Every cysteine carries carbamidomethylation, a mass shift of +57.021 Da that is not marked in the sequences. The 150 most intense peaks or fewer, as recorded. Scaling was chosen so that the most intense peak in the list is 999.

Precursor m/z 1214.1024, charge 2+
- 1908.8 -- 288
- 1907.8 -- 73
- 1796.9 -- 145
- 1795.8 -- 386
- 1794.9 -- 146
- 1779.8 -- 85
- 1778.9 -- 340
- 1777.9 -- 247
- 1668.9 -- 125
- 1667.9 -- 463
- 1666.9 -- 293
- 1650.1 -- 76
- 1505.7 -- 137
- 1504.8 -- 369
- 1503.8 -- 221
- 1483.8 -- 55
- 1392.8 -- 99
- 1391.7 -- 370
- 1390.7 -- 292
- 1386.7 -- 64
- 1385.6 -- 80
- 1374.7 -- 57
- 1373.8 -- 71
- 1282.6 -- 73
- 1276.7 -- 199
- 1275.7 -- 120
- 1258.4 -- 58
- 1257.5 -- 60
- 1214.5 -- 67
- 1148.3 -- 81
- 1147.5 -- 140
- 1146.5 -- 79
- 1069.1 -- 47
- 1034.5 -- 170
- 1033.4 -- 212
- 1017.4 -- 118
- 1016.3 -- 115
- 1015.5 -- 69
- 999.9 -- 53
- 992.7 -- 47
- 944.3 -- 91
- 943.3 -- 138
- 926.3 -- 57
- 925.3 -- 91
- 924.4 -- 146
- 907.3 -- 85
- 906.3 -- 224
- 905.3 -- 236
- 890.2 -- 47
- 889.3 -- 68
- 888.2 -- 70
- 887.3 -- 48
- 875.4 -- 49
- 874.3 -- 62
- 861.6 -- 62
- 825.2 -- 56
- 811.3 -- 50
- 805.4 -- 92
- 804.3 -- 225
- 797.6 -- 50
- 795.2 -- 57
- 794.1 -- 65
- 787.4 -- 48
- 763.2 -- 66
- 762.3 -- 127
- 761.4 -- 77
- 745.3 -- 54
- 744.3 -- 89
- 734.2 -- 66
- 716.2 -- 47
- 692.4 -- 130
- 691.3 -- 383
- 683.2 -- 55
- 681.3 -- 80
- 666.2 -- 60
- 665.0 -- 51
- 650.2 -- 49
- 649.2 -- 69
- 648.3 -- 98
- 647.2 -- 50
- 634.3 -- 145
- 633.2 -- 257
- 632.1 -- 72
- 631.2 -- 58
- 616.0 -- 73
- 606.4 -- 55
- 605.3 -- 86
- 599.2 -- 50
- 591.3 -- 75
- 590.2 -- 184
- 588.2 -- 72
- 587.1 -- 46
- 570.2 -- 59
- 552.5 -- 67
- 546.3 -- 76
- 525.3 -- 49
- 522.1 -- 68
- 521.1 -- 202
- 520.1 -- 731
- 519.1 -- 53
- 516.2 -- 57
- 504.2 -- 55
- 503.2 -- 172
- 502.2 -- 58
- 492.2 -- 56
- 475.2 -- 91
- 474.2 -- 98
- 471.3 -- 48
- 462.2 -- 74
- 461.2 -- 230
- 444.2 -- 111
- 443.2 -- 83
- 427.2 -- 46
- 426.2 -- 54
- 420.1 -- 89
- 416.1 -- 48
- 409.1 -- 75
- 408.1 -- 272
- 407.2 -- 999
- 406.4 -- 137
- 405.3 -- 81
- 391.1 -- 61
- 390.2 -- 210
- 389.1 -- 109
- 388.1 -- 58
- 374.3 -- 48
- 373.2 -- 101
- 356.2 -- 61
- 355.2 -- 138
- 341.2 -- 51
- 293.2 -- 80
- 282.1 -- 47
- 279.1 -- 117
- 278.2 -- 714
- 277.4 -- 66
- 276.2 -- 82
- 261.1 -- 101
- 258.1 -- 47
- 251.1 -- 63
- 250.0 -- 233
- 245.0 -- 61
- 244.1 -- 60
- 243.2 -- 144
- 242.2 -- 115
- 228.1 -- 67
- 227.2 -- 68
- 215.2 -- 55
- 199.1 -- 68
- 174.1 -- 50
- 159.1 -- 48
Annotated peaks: y2 = 276.2, y3 = 390.2, y4 = 461.2, y5 = 590.2, y6 = 691.3, y7 = 804.3, y8 = 905.3, y9 = 1033.4, y10 = 1146.5, y11 = 1275.7, y12 = 1390.7, y13 = 1503.8, y14 = 1666.9, y15 = 1794.9, y16 = 1907.8, b2 = 278.2, b3 = 407.2, b4 = 520.1, b5 = 633.2, b6 = 761.4, b7 = 924.4, y2-H2O = 258.1, y3-NH3 = 373.2, y4-H2O = 443.2, y4-NH3 = 444.2, y9-H2O = 1015.5, y9-NH3 = 1016.3, y11-H2O = 1257.5, y15-NH3 = 1777.9, b2-NH3 = 261.1, b3-H2O = 389.1, b4-H2O = 502.2, b4-NH3 = 503.2, b6-NH3 = 744.3, b12-H2O = 1504.8, a2 = 250.0, a4 = 492.2, a5 = 605.3, y3 M+1 = 391.1, b3 M+1 = 408.1, y4 M+1 = 462.2, b4-NH3 M+1 = 504.2, b4 M+1 = 521.1, y5 M+1 = 591.3, y6 M+1 = 692.4, b6-NH3 M+1 = 745.3, y7 M+1 = 805.4, b7 M+1 = 925.3, y9 M+1 = 1034.5, y11-H2O M+1 = 1258.4
Hits:
#1 NYELIQYLDEIQTLTEANEK (high)
Mods: none
Calculated monoisotopic mass: 2426.1853 Da
Precursor error: +2.0 ppm
Intensity explained: 51%
Bonds covered: 17 of 19
Observed mass: 2426.190 Da

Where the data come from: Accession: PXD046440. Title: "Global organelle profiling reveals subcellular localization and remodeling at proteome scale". The study's record names Homo sapiens and Human coronavirus OC43. The study maps the subcellular location of human proteins by immuno-capture of organelles and subcellular structures from HEK293 cells carrying CRISPR-introduced endogenous tags, followed by mass spectrometry. It also profiles how protein localization changes after infection with coronavirus OC43. A centrifugation-based nuclear/organelle/cytosol fractionation complements the immunoprecipitations. Sample conditions: strain: HEK293; material: cells. Digestion enzyme: trypsin. Recorded with HCD fragmentation (instrument: Orbitrap Fusion Lumos). Fragments were measured at unit resolution, so match them within 0.5 m/z.